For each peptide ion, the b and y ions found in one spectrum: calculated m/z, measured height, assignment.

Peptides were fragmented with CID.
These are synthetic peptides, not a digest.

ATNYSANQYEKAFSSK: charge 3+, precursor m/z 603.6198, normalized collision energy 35
```text
(173.09, 10) "b2"
(234.14, 3) "y2"
(270.14, 3) "y5++"
(287.14, 33) "b3"
(321.18, 8) "y3"
(334.19, 10) "y6++"
(398.71, 4) "y7++"
(450.20, 67) "b4"
(468.25, 12) "y4"
(480.25, 17) "y8++"
(537.23, 27) "b5"
(539.28, 16) "y5"
(544.27, 14) "y9++"
(601.30, 1) "y10++"
(608.27, 1) "b6"
(635.79, 3) "b11++"
(636.81, 170) "y11++"
(667.38, 8) "y6"
(671.31, 20) "b12++"
(680.33, 1000) "y12++"
(722.31, 2) "b7"
(744.84, 4) "b13++"
(761.86, 584) "y13++"
(788.36, 5) "b14++"
(796.42, 10) "y7"
(818.88, 749) "y14++"
(850.37, 3) "b8"
(869.41, 35) "y15++"
(959.48, 11) "y8"
(1013.43, 1) "b9"
(1087.54, 1) "y9"
(1142.47, 3) "b10"
(1201.58, 1) "y10"
(1270.57, 1) "b11"
(1272.62, 1) "y11"
(1341.61, 1) "b12"
(1359.65, 1) "y12"
(1488.68, 1) "b13"
(1575.71, 1) "b14"
```

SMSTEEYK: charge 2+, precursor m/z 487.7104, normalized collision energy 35
```text
(147.11, 13) "y1"
(219.08, 203) "b2"
(306.11, 27) "b3"
(310.18, 55) "y2"
(335.16, 1) "y5++"
(378.67, 10) "y6++"
(407.16, 8) "b4"
(439.22, 25) "y3"
(444.19, 29) "y7++"
(536.20, 9) "b5"
(568.26, 31) "y4"
(665.24, 18) "b6"
(669.31, 74) "y5"
(756.34, 1000) "y6"
(828.31, 21) "b7"
(887.38, 5) "y7"
```

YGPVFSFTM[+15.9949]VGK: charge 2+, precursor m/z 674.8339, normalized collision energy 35
```text
(204.13, 25) "y2"
(221.09, 10) "b2"
(303.20, 35) "y3"
(318.14, 33) "b3"
(349.68, 1) "y6++"
(393.20, 1) "y7++"
(417.21, 112) "b4"
(450.24, 44) "y4"
(466.73, 3) "y8++"
(516.27, 2) "y9++"
(551.29, 94) "y5"
(564.79, 1000) "y10++"
(593.30, 120) "y11++"
(651.31, 54) "b6"
(698.35, 135) "y6"
(785.39, 576) "y7"
(798.38, 33) "b7"
(899.43, 21) "b8"
(932.45, 733) "y8"
(1031.52, 40) "y9"
(1046.47, 29) "b9"
(1128.58, 48) "y10"
(1145.53, 112) "b10"
(1185.60, 24) "y11"
(1202.56, 26) "b11"
```